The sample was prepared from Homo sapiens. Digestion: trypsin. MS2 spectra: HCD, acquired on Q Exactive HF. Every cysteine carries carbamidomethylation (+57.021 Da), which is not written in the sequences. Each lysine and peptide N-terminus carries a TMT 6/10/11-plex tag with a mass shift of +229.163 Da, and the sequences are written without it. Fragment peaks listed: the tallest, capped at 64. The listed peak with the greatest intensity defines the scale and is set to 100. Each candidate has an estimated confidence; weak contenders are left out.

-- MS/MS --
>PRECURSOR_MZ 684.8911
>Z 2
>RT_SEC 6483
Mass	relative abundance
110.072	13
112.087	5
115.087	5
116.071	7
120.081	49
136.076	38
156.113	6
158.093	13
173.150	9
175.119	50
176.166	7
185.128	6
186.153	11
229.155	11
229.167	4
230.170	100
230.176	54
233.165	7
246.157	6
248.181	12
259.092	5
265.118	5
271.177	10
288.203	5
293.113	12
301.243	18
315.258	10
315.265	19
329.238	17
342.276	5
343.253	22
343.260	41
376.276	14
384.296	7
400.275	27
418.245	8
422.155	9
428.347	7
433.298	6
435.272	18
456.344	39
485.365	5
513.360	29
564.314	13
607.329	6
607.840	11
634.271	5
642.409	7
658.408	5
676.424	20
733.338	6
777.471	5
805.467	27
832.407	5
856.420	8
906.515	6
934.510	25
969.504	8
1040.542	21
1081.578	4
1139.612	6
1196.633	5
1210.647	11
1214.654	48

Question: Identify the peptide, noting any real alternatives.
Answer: VAIYEEFLR (0.99)

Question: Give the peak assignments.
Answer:
m/z 230.170: intact tag
m/z 175.119: y1+
m/z 120.081: imm. F
m/z 136.076: imm. Y
m/z 513.360: b3+
m/z 805.467: b5+
m/z 400.275: b2+
m/z 934.510: b6+
m/z 1040.542: y8+
m/z 676.424: b4+
m/z 435.272: y3+
m/z 301.243: a1+
m/z 329.238: b1+
m/z 158.093: y1-NH3+
m/z 564.314: y4+
m/z 293.113: int(YE)
m/z 271.177: y2-NH3+
m/z 422.155: int(YEE)
m/z 856.420: y6+
m/z 969.504: y7+
m/z 418.245: y3-NH3+
m/z 906.515: a6+
m/z 185.128: int(AI)
m/z 265.118: int(YE-CO)
m/z 658.408: b4-H2O+
m/z 485.365: a3+
m/z 112.087: imm. R-NH3
m/z 259.092: int(EE)
m/z 288.203: y2+
m/z 777.471: a5+
m/z 1081.578: b7+